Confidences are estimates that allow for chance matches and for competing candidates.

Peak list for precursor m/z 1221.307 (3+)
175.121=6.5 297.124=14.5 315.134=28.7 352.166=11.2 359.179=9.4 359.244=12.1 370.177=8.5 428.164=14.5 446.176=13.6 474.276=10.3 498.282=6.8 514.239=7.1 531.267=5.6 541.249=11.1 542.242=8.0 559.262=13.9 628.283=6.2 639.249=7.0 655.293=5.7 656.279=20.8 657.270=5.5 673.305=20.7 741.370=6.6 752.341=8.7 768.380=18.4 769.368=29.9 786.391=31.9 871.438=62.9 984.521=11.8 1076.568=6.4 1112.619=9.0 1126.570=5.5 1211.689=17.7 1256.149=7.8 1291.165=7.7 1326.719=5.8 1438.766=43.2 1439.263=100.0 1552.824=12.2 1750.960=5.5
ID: EANMLNIPVVAMIDTNANPEVVDVKIPANDDAIR
Conf.: probable
Mods: none | Chemical formula: C157H261N43O53S2 | Explained intensity: 84% | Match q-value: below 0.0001 | Neutral mass: 3660.899 Da
Labelled peaks: 175.121: y1 | 359.244: y3 | 474.276: y4 | 871.438: y8 | 984.521: y9 | 1112.619: y10 | 1211.689: y11 | 1326.719: y12 | 1750.960: y16 | 1291.165: y24++ | 1438.766: y27++ | 315.134: b3 | 446.176: b4 | 559.262: b5 | 673.305: b6 | 786.391: b7 | 297.124: b3-H2O | 428.164: b4-H2O | 541.249: b5-H2O | 655.293: b6-H2O | 656.279: b6-NH3 | 768.380: b7-H2O | 769.368: b7-NH3 | 531.267: a5 | 359.179: internal NML | 498.282: internal PVVAM | 1439.263: y27++ isotope

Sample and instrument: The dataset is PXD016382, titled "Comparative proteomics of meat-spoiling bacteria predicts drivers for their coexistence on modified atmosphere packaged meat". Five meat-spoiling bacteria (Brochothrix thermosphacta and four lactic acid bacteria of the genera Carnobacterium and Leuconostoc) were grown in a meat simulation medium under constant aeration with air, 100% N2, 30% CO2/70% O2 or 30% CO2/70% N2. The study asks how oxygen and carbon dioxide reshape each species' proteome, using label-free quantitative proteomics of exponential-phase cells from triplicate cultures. Recorded for this sample: material: bacterial cells; medium: meat simulation medium; time: exponential growth phase. Peptides were produced with trypsin as the protease. Data were collected with HCD fragmentation on Q Exactive HF-X.